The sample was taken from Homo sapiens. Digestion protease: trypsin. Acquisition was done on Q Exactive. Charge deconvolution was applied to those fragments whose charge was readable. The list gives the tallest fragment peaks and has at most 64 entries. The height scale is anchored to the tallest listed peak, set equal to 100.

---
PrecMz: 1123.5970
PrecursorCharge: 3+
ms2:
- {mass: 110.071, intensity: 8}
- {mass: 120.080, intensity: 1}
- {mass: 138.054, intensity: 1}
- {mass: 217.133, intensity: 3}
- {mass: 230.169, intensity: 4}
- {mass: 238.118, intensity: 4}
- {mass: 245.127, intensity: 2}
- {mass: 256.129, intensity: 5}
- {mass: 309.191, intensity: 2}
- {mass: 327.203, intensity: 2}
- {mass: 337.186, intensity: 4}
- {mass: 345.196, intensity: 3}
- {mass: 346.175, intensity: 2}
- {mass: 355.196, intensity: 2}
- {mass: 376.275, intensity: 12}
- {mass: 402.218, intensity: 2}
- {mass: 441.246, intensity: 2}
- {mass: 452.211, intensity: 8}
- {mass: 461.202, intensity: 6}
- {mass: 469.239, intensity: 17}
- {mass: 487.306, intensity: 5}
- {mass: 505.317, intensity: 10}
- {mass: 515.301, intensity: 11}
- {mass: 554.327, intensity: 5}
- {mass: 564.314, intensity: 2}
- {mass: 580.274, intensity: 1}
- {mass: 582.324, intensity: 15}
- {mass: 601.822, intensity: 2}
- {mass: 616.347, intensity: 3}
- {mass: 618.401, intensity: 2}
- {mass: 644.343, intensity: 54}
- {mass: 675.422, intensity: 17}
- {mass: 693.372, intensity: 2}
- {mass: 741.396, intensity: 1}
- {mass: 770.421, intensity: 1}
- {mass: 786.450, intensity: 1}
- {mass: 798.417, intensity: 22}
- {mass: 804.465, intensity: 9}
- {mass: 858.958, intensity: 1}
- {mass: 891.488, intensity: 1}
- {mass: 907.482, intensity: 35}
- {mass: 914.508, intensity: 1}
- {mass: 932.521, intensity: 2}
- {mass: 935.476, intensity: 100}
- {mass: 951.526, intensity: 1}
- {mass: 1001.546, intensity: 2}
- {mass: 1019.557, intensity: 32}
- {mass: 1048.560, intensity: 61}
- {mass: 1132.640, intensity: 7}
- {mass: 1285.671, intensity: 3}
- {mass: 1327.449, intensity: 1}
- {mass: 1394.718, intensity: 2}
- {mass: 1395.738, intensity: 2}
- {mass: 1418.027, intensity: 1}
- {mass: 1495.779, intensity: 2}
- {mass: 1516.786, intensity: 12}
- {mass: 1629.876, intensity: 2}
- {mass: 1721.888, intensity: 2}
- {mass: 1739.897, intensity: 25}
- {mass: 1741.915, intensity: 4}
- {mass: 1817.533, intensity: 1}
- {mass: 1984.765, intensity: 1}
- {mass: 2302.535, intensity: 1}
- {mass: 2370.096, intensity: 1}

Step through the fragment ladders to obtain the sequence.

Precursor m/z 1123.5970 at 3+ works out to 3367.769 Da neutral mass.

Here is the y series, read from the C-terminus and starting from water plus a proton (19.018):
y1 376.275: +357.257 = K(+229.16)
y2 505.317: +129.042 = E
y3 618.401: +113.084 = L/I
y4 675.422: +57.021 = G
y5 804.465: +129.043 = E
y6 932.521: +128.056 = Q
y7 1019.557: +87.036 = S
y8 1132.640: +113.083 = L/I
y? 1495.779: +363.139 = an unresolved gap
y? 1739.897: +244.118 = a gap (could be F + P, or L/I + M, in either order)
How far from the last y ion to MH+? 1628.88 = an unresolved gap

b series from the N-terminal end, starting value H+ (1.007):
b1 345.196: +344.189 = D with the terminal +229.16
b2 402.218: +57.022 = G
b3 515.301: +113.083 = L/I
b4 644.343: +129.042 = E
b5 741.396: +97.053 = P
b6 798.417: +57.021 = G
b7 935.476: +137.059 = H
b8 1048.560: +113.084 = L/I
b? 1516.786: +468.226 = an unresolved gap
b? 1629.876: +113.090 = L/I

What the steps support is (tmt)-DGLEPGHL{468.226}L{244.118}{363.139}LSQEGLEK(tmt); they leave the rest open. Mass does not tell L from I, so L stands for either.

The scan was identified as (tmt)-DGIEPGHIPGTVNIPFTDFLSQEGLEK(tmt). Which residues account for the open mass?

468.226 Da is PGTVN, whose residues add up to 468.233.
244.118 Da is PF, whose residues add up to 244.121.
363.139 Da is TDF, whose residues add up to 363.143.
The peptide's calculated mass is 3367.771 Da.

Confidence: 99%
Annotation: b(7) (935.476), b(8) (1048.560), b(4) (644.343), a(7) (907.482), y(7) (1019.557), y(13) (1739.897), b(6) (798.417), int PGTVN (469.239), y(4) (675.422), int PGTVNI (582.324), y(1) (376.275), b(13) (1516.786), b(3) (515.301), y(2) (505.317), y(5) (804.465), immonium H (110.071), y(8) (1132.640), int PFTD (461.202), int PGT (256.129), a(3) (487.306), intact tag (230.169), int PGT-H2O (238.118), int PF-CO (217.133), b(11)-H2O (1285.671), a(4) (616.347), b(1) (345.196), b(14) (1629.876), y(11) (1495.779), int PFT (346.175), int PF (245.127), y(6) (932.521), int PGTV (355.196), int VNI (327.203), y(7)-H2O (1001.546), y(13)-H2O (1721.888), b(2) (402.218), b(10)^2 (601.822), y(3) (618.401), immonium F (120.080), y(6)-H2O (914.508), a(6) (770.421), y(5)-H2O (786.450), b(5) (741.396)